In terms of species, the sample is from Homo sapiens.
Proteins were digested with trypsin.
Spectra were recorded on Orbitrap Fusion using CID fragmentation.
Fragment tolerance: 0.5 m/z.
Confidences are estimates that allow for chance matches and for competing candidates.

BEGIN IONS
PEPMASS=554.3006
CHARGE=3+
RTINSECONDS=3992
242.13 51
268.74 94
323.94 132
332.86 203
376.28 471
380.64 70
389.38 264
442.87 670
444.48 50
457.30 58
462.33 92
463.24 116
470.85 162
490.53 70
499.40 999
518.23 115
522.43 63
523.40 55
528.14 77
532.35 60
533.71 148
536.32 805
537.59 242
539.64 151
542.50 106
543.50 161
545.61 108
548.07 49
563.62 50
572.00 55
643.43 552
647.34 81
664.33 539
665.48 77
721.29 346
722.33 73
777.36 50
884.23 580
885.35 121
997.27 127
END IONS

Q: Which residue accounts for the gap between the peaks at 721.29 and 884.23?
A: Taking the difference yields 162.94, in agreement with tyrosine (Y), residue mass 163.06.

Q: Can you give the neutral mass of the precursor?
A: 1659.880 Da, i.e. (m/z − 1.00728) × 3.

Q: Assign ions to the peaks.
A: {"376.28": "y1", "536.32": "y2", "268.74": "y2++", "664.33": "y3", "332.86": "y3++", "777.36": "y4", "389.38": "y4++", "470.85": "y5++", "721.29": "b5", "884.23": "b6", "442.87": "b6++", "997.27": "b7", "499.40": "b7++", "643.43": "b9++", "647.34": "y3-NH3", "518.23": "y2-H2O or b3-NH3", "665.48": "y3 isotope", "722.33": "b5 isotope", "885.35": "b6 isotope"}

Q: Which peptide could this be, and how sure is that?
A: (+229.16)-SMSSVYLQC(+57.02)K(+229.16) (prob. 0.99)

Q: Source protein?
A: CUB and zona pellucida-like domain-containing protein 1 (CUZD1, Q86UP6), residues 490 to 499.

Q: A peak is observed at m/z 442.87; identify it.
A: m/z 442.87 is assigned as b6++, that is, the first 6 residues (SMSSVY), charge 2+.

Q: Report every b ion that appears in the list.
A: b5, b6, b7 and b9.

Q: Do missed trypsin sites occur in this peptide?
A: Missed sites: 0.